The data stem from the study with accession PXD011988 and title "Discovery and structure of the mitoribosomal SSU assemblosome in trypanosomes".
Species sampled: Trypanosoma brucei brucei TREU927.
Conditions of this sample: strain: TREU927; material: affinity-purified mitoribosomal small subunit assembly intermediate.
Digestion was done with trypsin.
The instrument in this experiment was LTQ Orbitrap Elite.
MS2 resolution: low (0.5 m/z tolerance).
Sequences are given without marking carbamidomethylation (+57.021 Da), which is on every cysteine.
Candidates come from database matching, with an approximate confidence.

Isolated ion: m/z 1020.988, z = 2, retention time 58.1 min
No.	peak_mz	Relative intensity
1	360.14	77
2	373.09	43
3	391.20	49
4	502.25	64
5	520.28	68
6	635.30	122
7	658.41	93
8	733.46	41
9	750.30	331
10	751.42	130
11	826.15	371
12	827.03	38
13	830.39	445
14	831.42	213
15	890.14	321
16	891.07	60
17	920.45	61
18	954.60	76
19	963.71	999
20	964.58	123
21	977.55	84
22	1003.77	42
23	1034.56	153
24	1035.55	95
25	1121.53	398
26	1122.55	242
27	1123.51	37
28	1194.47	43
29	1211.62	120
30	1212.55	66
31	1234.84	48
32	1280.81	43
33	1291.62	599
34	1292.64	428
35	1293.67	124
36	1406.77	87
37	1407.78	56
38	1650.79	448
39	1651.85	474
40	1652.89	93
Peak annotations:
y4: 520.28
y7 +PNV: 830.39
y8 +F: 977.55
y9 +G: 1034.56
y10 +S: 1121.53
y12 +GI: 1291.62
y13 +D: 1406.77
y15 +PF: 1650.79
y16^2 +K: 890.14
y17^2 +F: 963.71
b5: 635.30
b6 +D: 750.30
b8 +GI: 920.45
b11 +SGF: 1211.62
y4-H2O: 502.25
y17-H2O^2: 954.60
b11-NH3: 1194.47
y15^2 or b15^2: 826.15
b6+i: 751.42
y7+i: 831.42
y9+i: 1035.55
y10+i: 1122.55
b11+i: 1212.55
y12+i: 1292.64
y13+i: 1407.78
y15+i: 1651.85
Best match: DFKPFDGISGFPNVETDR, probability 99%
Formula: C92H133N23O30 | Theoretical neutral mass: 2039.9589 Da | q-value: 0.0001 | Protein's organism: Trypanosoma brucei